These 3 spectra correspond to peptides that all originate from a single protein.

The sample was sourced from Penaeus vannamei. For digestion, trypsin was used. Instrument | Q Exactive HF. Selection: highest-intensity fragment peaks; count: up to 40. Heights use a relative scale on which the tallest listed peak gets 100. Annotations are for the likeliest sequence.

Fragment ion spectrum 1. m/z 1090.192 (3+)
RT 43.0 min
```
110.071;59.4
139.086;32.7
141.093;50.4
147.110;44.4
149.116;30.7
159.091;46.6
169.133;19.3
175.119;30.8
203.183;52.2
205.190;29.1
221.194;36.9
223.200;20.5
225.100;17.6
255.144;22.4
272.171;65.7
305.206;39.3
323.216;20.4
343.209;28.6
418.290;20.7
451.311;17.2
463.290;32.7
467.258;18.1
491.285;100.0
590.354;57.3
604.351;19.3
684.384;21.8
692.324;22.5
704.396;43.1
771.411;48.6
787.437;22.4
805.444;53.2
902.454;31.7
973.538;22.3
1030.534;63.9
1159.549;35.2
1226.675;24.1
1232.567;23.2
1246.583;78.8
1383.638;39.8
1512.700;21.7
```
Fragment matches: y1 at 175.12, y2 at 272.17, y3 at 343.21, y7 at 684.38, y8 at 771.41, y9 at 902.45, y11 at 1159.55, y12 at 1246.58, y13 at 1383.64, y13++ at 692.32, y14 at 1512.70, y23++ at 1232.57, b1 at 491.29, b2 at 590.35, b3 at 704.40, b4 at 805.44, b6 at 973.54, b9 at 1226.68, y2-NH3 at 255.14, b4-H2O at 787.44, a1 at 463.29, immonium H at 110.07, immonium W at 159.09
Proposed peptides: {"[iTRAQ8plex]-WVNTPAGPVWDTQEHSEQMSGGNLAPR": "secure"}

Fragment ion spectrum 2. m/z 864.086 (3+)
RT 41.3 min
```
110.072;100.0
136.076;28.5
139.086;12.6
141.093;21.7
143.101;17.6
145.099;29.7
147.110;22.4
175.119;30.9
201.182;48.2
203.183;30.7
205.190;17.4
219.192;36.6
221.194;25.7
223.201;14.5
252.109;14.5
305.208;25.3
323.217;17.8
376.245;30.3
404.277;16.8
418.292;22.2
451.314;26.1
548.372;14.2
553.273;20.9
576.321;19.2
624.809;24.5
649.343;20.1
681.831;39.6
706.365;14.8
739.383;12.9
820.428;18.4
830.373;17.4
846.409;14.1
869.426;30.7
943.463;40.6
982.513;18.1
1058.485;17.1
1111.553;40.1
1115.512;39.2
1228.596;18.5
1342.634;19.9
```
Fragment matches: y1 at 175.12, y5 at 553.27, y7 at 830.37, y8 at 943.46, y9 at 1058.49, y10 at 1115.51, y11 at 1228.60, y12 at 1342.63, b1 at 376.25, b4 at 649.34, b5 at 706.37, b6 at 869.43, b7 at 982.51, b8 at 1111.55, b9++ at 624.81, b10++ at 681.83, HN internal at 252.11, immonium H at 110.07, immonium Y at 136.08
Proposed peptides: {"[iTRAQ8plex]-ATGDGYLEHNLGN[Deamidated]IYNSAYGR": "secure"}

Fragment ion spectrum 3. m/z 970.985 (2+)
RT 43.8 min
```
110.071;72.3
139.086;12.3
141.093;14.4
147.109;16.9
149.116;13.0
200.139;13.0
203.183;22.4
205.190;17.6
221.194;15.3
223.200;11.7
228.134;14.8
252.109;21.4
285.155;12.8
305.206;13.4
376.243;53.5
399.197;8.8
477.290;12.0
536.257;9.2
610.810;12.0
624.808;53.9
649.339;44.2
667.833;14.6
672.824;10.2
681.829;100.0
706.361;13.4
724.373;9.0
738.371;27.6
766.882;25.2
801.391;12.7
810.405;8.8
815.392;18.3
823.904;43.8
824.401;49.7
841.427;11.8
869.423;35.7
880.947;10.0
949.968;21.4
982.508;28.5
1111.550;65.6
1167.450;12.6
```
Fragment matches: b1 at 376.24, b2 at 477.29, b4 at 649.34, b5 at 706.36, b6 at 869.42, b7 at 982.51, b8 at 1111.55, b9++ at 624.81, b10++ at 681.83, b11++ at 738.37, b12++ at 766.88, b13++ at 823.90, b10-H2O++ at 672.82, b13-NH3++ at 815.39, a6 at 841.43, NL-CO internal at 200.14, NL internal at 228.13, HN internal at 252.11, NLG internal at 285.16, NLGN internal at 399.20, immonium H at 110.07, b13++ isotope at 824.40
Proposed peptides: {"[iTRAQ8plex]-ATGDGYLEHNLGNIY": "secure"}

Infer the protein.
Protein containing Polysaccharide lyase family 8, central (C7M84_023750, A0A423U2Y7).

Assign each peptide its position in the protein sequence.
WVNTPAGPVWDTQEHSEQMSGGNLAPR (23-49), ATGDGYLEHNLGNIY (105-119), ATGDGYLEHNLGNIYNSAYGR (105-125).

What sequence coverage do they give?
48 of 520 residues (9%).